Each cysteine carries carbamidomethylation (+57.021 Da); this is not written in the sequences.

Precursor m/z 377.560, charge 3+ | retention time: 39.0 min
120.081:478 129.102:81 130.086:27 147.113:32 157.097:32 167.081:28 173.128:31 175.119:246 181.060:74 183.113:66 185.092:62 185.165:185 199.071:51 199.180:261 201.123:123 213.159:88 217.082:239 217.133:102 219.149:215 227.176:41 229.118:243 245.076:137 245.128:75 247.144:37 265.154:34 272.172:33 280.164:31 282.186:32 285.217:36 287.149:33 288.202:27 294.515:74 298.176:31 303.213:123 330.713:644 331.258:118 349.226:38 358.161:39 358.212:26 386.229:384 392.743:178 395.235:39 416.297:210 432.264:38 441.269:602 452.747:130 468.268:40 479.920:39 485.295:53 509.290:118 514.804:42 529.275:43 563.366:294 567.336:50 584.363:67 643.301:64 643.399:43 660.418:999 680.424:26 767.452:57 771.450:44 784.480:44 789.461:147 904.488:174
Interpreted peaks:
175.119	y1
303.213	y2
416.297	y3
563.366	y4
282.186	y4^2
660.418	y5
330.713	y5^2
789.461	y6
395.235	y6^2
904.488	y7
452.747	y7^2
509.290	y8^2
227.176	b2
771.450	y6-H2O
386.229	y6-H2O^2
199.180	a2
201.123	int LD-CO
217.082	int DE-CO
217.133	int PF-CO
229.118	int LD
245.076	int DE
245.128	int PF
358.161	int LDE
358.212	int PFL
120.081	immonium F
Proposed sequence: ILDEPFLKR (probable)
Elemental formula: C53H87N13O14; Calculated mass: 1129.6495 Da; Cleavages seen: 8 of 8; Residues whose order the peaks leave open: none

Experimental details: The sample material stems from Homo sapiens. Fragmented by HCD.